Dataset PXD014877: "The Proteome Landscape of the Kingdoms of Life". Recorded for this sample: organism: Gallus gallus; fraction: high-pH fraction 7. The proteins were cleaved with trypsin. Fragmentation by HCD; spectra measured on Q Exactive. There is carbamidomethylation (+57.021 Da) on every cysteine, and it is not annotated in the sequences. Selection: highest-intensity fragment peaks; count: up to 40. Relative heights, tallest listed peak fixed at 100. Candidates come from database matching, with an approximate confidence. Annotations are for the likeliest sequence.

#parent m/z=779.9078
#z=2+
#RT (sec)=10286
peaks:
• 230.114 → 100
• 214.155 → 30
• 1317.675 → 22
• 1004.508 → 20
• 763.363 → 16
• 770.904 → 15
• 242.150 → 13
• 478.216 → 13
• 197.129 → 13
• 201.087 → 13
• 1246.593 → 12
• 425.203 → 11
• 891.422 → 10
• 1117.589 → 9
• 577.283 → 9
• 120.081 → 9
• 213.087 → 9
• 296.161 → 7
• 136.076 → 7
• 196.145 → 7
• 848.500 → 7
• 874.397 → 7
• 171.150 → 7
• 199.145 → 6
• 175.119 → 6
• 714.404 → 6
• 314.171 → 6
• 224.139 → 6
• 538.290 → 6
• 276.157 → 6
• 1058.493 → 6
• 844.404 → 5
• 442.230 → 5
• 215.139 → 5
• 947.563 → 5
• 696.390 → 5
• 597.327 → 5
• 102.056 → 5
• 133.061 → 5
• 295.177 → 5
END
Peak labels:
y2: 276.157
y4: 478.216
y5: 577.283
y6: 763.363
y7: 891.422
y8: 1004.508
y9: 1117.589
y11: 1317.675
b2: 242.150
b4: 442.230
y7-NH3: 874.397
b2-H2O: 224.139
b3-H2O: 295.177
b3-NH3: 296.161
b4-NH3: 425.203
b5-NH3: 538.290
a2: 214.155
parent-H2O++: 770.904
int. AE: 201.087
int. IAE: 314.171
Imm-E: 102.056
Rank 1: QIAEIIQWVSDEK - almost certain
Modified residues: none
Calculated monoisotopic mass: 1557.8039 Da
Precursor error: -1.8 ppm
Cleavages seen: 8 of 12
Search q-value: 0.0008
Precursor neutral mass: 1557.801 Da
Termini: one end was not made by the enzyme